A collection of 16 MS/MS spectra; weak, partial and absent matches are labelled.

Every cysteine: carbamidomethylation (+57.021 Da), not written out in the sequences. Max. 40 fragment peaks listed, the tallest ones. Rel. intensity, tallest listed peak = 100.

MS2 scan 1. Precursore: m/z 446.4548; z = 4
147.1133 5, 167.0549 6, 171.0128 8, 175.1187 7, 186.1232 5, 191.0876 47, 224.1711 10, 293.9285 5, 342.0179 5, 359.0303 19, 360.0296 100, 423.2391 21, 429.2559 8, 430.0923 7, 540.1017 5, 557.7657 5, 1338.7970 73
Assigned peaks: none
Proposed peptides: none found

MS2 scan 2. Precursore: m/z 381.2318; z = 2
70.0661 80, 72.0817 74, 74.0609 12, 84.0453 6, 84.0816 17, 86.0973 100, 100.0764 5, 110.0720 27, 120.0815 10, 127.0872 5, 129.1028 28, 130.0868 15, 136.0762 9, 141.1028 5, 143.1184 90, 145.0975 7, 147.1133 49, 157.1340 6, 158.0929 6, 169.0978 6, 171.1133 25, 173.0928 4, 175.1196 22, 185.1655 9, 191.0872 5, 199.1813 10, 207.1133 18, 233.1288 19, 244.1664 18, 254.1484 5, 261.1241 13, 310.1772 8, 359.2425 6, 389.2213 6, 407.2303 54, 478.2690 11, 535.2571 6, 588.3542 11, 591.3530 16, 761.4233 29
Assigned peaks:
m/z 70.0661: P immonium
m/z 72.0817: V immonium
m/z 84.0816: K-NH3 immonium
m/z 86.0973: L/I immonium
m/z 129.1028: y1-H2O
m/z 130.0868: y1-NH3
m/z 136.0762: Y immonium
m/z 141.1028: AP-CO internal
m/z 143.1184: a2
m/z 147.1133: y1
m/z 169.0978: AP internal
m/z 171.1133: b2
m/z 233.1288: PY-CO internal
m/z 261.1241: PY internal
m/z 310.1772: y2
m/z 389.2213: y3-H2O
m/z 407.2303: y3
m/z 478.2690: y4
m/z 591.3530: y5
Proposed peptides:
* AVLAPYK (prob. 90%)

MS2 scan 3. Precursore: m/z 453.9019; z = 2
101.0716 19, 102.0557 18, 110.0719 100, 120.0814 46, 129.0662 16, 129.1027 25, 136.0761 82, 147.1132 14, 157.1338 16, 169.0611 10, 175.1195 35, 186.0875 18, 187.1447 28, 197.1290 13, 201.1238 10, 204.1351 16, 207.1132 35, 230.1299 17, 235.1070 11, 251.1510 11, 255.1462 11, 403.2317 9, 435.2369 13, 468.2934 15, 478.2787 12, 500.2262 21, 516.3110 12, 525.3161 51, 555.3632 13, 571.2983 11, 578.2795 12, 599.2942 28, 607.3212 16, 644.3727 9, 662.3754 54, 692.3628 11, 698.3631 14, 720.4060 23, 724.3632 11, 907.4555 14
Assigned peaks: none
Proposed peptides: unassigned

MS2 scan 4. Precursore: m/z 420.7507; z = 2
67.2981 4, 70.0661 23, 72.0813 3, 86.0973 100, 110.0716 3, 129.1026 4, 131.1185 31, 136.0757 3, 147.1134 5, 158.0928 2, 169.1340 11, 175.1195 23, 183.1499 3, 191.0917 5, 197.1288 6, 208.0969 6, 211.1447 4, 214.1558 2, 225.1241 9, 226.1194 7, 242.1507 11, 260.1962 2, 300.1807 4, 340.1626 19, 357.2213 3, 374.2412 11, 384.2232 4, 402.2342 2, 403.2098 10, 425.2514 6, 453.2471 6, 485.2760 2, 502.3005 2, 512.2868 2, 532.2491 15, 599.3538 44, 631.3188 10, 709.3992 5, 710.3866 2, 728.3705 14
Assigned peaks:
m/z 70.0661: P immonium
m/z 86.0973: L/I immonium
m/z 129.1026: y1-H2O
m/z 147.1134: y1
m/z 214.1558: a2
m/z 225.1241: b2-NH3
m/z 226.1194: QP internal
m/z 242.1507: b2
m/z 260.1962: y2
m/z 300.1807: y5++
m/z 340.1626: PQN internal
m/z 374.2412: y3
m/z 453.2471: PQNI internal
m/z 485.2760: y4-NH3
m/z 502.3005: y4
m/z 599.3538: y5
m/z 710.3866: y6-NH3
Proposed peptides:
* IQPQNIK (prob. 85%)

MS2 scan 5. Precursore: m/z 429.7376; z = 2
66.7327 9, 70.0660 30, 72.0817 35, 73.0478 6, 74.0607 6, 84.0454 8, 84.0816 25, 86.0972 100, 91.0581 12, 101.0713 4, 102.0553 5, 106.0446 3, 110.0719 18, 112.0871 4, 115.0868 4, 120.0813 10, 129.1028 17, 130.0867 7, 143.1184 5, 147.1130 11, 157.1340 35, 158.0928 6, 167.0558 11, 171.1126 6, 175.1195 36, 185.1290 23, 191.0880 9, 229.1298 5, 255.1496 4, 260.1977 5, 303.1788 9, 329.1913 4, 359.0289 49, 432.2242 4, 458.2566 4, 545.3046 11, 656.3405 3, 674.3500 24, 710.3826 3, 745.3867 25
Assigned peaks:
m/z 84.0454: E-H2O immonium
m/z 86.0972: L/I immonium
m/z 101.0713: Q immonium
m/z 102.0553: E immonium
m/z 112.0871: R-NH3 immonium
m/z 157.1340: a2
m/z 158.0928: y1-NH3
m/z 175.1195: y1
m/z 185.1290: b2
m/z 303.1788: y2
m/z 432.2242: y3
m/z 545.3046: y4
m/z 656.3405: y5-H2O
m/z 674.3500: y5
m/z 745.3867: y6
Proposed peptides:
* LAELEQR (prob. 95%)

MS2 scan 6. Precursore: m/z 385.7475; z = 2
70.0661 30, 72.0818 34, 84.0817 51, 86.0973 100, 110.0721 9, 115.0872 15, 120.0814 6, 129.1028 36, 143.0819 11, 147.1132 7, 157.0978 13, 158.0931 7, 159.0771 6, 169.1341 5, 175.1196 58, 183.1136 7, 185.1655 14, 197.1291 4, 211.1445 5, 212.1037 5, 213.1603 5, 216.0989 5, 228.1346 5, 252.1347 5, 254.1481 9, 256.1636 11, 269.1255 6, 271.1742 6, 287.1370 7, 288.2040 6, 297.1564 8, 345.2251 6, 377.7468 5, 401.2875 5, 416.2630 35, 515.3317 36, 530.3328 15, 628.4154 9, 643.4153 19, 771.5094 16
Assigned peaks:
m/z 72.0818: V immonium
m/z 86.0973: L/I immonium
m/z 115.0872: a2
m/z 143.0819: b2
m/z 158.0931: y1-NH3
m/z 175.1196: y1
m/z 185.1655: IV-CO internal
m/z 213.1603: IV internal
m/z 256.1636: b3
m/z 345.2251: y3
m/z 416.2630: y4
m/z 515.3317: y5
m/z 628.4154: y6
Proposed peptides:
* AAIVAAVR (prob. 85%)

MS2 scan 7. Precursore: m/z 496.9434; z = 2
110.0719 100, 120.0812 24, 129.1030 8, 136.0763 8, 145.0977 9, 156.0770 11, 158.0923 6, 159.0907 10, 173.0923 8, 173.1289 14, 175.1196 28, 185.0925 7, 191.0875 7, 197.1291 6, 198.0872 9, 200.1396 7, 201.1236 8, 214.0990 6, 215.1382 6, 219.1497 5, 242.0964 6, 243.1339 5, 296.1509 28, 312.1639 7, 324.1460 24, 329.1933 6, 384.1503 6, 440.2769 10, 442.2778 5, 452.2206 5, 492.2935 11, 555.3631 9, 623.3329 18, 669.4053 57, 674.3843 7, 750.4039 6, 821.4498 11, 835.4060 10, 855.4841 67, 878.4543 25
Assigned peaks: none
Proposed peptides: unknown

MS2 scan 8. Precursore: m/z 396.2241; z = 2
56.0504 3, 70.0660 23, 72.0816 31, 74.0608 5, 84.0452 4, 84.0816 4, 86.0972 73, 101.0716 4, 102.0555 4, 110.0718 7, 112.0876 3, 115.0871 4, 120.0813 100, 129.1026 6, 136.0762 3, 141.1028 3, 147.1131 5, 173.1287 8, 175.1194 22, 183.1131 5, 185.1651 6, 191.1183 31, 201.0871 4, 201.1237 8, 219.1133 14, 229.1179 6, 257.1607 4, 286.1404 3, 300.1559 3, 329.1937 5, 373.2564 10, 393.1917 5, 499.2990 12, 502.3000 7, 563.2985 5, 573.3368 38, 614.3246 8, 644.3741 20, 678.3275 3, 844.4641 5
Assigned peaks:
m/z 72.0816: V immonium
m/z 84.0452: E-H2O immonium
m/z 102.0555: E immonium
m/z 112.0876: R-NH3 immonium
m/z 120.0813: F immonium
m/z 175.1194: y1
m/z 191.1183: a2
m/z 201.0871: AE internal
m/z 201.1237: EV-CO internal
m/z 219.1133: b2
m/z 229.1179: EV internal
m/z 257.1607: y2-NH3
m/z 300.1559: AEV internal
m/z 373.2564: y3
m/z 502.3000: y4
m/z 573.3368: y5
m/z 644.3741: y6
Proposed peptides:
* FAAEVVR (prob. 85%)

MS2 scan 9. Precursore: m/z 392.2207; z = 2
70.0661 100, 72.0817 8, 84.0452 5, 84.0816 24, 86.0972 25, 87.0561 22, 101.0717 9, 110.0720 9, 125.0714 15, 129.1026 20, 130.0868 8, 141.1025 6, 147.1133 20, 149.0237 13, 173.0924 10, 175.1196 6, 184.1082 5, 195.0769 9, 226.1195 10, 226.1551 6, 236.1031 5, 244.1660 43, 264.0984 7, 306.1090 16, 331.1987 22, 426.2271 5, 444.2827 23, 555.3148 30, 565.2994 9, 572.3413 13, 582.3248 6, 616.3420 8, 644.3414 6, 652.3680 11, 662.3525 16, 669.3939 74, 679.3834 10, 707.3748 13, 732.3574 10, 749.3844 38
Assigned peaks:
m/z 70.0661: P immonium
m/z 84.0452: Q-NH3 immonium
m/z 84.0816: K-NH3 immonium
m/z 86.0972: L/I immonium
m/z 87.0561: a1
m/z 101.0717: Q immonium
m/z 129.1026: y1-H2O
m/z 130.0868: y1-NH3
m/z 147.1133: y1
m/z 184.1082: a2
m/z 195.0769: b2-NH3
m/z 226.1195: PQ internal
m/z 226.1551: y2-H2O
m/z 244.1660: y2
m/z 331.1987: y3
m/z 444.2827: y4
m/z 555.3148: y5-NH3
m/z 572.3413: y5
m/z 652.3680: y6-NH3
m/z 669.3939: y6
Proposed peptides:
* NPQLSPK (prob. 99%)

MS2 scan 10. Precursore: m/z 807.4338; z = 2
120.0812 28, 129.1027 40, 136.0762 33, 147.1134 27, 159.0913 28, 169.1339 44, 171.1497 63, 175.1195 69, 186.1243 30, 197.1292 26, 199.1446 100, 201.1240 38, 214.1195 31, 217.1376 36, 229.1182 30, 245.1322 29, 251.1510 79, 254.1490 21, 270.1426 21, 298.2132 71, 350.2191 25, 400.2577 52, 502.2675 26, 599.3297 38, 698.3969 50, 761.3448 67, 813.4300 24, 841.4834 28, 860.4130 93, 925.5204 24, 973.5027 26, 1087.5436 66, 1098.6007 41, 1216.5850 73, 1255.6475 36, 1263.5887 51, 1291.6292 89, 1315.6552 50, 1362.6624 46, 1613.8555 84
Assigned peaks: none
Proposed peptides: unknown

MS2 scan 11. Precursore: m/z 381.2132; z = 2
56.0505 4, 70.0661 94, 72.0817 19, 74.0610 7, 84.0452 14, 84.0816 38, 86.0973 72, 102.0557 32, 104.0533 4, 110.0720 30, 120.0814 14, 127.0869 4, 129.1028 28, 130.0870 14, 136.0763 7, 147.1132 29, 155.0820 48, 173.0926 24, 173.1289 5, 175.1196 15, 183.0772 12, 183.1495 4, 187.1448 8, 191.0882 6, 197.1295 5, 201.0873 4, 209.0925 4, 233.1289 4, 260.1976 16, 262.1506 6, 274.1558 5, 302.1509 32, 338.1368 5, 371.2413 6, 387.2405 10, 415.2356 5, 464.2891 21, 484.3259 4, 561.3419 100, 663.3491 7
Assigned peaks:
m/z 70.0661: P immonium
m/z 84.0452: E-H2O immonium
m/z 84.0816: K-NH3 immonium
m/z 86.0973: L/I immonium
m/z 102.0557: a1
m/z 120.0814: F immonium
m/z 127.0869: PG-CO internal
m/z 129.1028: y1-H2O
m/z 130.0870: y1-NH3
m/z 147.1132: y1
m/z 155.0820: PG internal
m/z 173.0926: a2
m/z 183.0772: b2-H2O
m/z 201.0873: b2
m/z 260.1976: y2
m/z 302.1509: PGF internal
m/z 415.2356: PGFL internal
m/z 464.2891: y4
m/z 561.3419: y5
Proposed peptides:
* EAPGFLK (prob. 50%)

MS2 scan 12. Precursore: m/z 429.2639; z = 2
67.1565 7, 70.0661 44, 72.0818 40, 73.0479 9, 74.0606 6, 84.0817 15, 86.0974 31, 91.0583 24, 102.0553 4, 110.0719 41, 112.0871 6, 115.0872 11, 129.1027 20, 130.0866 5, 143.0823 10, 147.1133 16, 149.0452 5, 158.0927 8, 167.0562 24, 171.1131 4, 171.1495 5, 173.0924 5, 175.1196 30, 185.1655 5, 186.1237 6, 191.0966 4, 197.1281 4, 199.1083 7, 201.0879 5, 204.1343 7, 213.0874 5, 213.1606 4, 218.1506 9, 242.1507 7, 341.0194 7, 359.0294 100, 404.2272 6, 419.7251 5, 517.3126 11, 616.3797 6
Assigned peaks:
m/z 72.0818: V immonium
m/z 74.0606: T immonium
m/z 86.0974: L/I immonium
m/z 112.0871: R-NH3 immonium
m/z 115.0872: a2
m/z 143.0823: b2
m/z 158.0927: y1-NH3
m/z 175.1196: y1
m/z 242.1507: b3
m/z 404.2272: y4
m/z 517.3126: y5
m/z 616.3797: y6
Proposed peptides:
* AAVVLTGAR (prob. 80%)

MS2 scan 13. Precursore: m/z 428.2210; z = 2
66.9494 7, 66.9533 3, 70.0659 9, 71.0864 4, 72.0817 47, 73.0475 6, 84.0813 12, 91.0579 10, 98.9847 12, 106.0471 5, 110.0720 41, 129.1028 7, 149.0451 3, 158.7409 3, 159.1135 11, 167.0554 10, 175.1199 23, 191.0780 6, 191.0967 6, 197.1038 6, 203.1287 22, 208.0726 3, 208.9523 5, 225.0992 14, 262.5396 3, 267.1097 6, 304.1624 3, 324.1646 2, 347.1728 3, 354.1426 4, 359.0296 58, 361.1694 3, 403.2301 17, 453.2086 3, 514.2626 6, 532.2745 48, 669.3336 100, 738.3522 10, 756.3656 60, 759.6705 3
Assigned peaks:
m/z 72.0817: V immonium
m/z 110.0720: H immonium
m/z 159.1135: a2
m/z 175.1199: y1
m/z 197.1038: SH-CO internal
m/z 225.0992: SH internal
m/z 267.1097: HE internal
m/z 304.1624: y2
m/z 324.1646: b3
m/z 354.1426: SHE internal
m/z 403.2301: y3
m/z 453.2086: b4
m/z 514.2626: y4-H2O
m/z 532.2745: y4
m/z 669.3336: y5
m/z 738.3522: y6-H2O
m/z 756.3656: y6
Proposed peptides:
* VSHEVER (prob. 98%)

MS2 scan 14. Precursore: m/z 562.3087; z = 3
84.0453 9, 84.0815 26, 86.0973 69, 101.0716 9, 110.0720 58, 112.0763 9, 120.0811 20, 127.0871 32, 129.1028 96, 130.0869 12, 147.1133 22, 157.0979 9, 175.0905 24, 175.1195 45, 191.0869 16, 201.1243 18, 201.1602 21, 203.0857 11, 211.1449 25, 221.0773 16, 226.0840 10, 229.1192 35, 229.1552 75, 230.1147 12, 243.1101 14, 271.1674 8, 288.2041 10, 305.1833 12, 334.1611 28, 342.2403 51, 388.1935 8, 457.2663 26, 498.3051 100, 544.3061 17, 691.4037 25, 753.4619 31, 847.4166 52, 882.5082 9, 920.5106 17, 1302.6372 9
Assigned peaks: none
Proposed peptides: unassigned

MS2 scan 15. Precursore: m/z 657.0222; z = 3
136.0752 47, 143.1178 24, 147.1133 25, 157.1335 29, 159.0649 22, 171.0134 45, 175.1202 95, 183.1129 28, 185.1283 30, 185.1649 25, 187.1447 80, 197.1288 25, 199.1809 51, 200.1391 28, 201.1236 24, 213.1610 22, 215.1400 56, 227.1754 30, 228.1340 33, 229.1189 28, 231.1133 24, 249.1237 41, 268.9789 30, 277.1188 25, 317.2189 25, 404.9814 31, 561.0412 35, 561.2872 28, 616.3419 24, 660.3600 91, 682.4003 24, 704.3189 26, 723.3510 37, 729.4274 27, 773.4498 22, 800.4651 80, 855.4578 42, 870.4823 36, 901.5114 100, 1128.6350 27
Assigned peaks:
m/z 147.1133: y1
m/z 249.1237: a2
m/z 277.1188: b2
m/z 317.2189: y3
m/z 561.2872: y5
m/z 660.3600: y6
m/z 723.3510: b6-H2O
m/z 773.4498: y7
m/z 901.5114: y8
m/z 1128.6350: y10
Proposed peptides:
* EFVVEHVLNQLVEDGIK as its M+1 isotope (prob. 90%)

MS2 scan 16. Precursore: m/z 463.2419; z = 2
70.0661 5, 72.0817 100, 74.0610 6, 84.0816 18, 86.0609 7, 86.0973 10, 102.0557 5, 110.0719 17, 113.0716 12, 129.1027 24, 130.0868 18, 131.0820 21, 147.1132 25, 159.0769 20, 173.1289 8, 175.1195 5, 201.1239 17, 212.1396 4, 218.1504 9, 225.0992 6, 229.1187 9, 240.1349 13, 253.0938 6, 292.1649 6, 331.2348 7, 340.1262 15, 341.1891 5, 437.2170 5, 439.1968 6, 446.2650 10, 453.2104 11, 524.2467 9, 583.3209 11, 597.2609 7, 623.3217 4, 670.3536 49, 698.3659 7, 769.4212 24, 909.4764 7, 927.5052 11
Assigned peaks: none
Proposed peptides: unknown

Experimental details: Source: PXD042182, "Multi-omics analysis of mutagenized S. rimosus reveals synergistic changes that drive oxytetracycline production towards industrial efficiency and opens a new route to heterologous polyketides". Source organism: Streptomyces rimosus subsp. rimosus. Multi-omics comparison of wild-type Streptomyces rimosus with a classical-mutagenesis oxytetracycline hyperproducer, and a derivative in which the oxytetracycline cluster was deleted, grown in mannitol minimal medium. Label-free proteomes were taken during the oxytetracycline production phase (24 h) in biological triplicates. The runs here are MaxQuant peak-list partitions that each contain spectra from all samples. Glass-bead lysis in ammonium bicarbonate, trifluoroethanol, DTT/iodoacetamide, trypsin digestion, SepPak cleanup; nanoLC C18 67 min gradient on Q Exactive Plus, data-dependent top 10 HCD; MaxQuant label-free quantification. Protein cleavage by trypsin. Charge deconvolution was applied to those fragments whose charge was readable.